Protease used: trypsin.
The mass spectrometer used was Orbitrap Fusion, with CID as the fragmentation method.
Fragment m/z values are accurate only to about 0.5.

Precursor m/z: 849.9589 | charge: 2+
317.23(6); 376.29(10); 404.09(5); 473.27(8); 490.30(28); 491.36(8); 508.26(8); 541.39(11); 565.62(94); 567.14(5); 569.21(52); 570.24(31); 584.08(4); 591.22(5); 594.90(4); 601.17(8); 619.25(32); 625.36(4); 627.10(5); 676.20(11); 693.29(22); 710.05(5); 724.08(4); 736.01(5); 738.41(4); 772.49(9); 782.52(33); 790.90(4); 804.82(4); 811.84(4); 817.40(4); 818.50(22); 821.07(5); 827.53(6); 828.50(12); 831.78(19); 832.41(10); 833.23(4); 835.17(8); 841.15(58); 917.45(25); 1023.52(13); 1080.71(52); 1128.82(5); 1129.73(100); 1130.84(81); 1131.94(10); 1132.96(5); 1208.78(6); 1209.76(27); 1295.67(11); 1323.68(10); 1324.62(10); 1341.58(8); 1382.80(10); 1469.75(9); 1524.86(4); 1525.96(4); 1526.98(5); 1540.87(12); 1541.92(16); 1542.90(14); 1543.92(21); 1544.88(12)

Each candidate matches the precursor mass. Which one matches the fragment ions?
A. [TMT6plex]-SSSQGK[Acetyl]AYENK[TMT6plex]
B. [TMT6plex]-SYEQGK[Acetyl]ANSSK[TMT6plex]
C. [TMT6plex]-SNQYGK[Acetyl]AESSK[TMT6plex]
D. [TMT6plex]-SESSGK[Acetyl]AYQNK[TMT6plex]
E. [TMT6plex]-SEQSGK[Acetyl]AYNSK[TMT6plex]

A.

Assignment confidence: firm, 99%
Peak annotations: 317.23 b1, 376.29 y1 or a2, 404.09 b2, 490.30 y2, 591.22 a4, 601.17 b4-H2O, 619.25 y3 or b4, 676.20 b5, 782.52 y4, 818.50 a6, 828.50 b6-H2O, 841.15 p-H2O++, 917.45 b7, 1023.52 y6, 1080.71 y7, 1208.78 y8, 1209.76 b9, 1295.67 y9, 1323.68 b10, 1324.62 b10 isotope, 1382.80 y10